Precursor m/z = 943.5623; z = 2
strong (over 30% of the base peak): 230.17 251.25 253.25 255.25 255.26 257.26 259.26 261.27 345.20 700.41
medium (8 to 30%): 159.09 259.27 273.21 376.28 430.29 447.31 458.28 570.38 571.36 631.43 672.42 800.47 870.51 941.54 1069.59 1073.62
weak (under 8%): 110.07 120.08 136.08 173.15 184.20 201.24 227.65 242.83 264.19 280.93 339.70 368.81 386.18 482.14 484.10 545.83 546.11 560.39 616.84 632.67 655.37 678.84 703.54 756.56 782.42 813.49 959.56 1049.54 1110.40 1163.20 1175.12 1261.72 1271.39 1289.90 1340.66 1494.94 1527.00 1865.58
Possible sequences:
  (+229.16)-DILEIGAQWAIAK(+229.16) (confidence 0.99)
Modified residues: a TMT 6/10/11-plex tag on the N-terminus and a TMT 6/10/11-plex tag on K13
Intensity explained: 34%
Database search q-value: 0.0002
Species: Mytilus galloprovincialis
Neutral mass: 1885.110 Da
Residues the ladder does not order: none
Peak assignments: immonium W at 159.09, cleaved tag at 230.17, b1 at 345.20, y1 at 376.28, internal AQW at 386.18, a2 at 430.29, y2 at 447.31, b2 at 458.28, y3 at 560.39, b3 at 571.36, y4 at 631.43, a4 at 672.42, b4 at 700.41, b5 at 813.49, b6 at 870.51, b7 at 941.54, b8 at 1069.59, y8 at 1073.62

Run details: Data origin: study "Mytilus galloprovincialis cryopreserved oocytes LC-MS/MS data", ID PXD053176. The biological source of the sample is Mytilus galloprovincialis. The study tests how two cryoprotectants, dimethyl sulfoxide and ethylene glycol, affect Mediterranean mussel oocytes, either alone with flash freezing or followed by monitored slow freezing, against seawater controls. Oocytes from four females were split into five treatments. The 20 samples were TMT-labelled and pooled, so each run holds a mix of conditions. Experimental condition: material: oocytes; multiplexed conditions: seawater control, DMSO 1.5 M, ethylene glycol 1.5 M, each cryoprotectant with flash freezing or monitored slow freezing; fraction: 7. The peptides result from digestion with trypsin. The peptides were measured on LTQ Orbitrap Elite.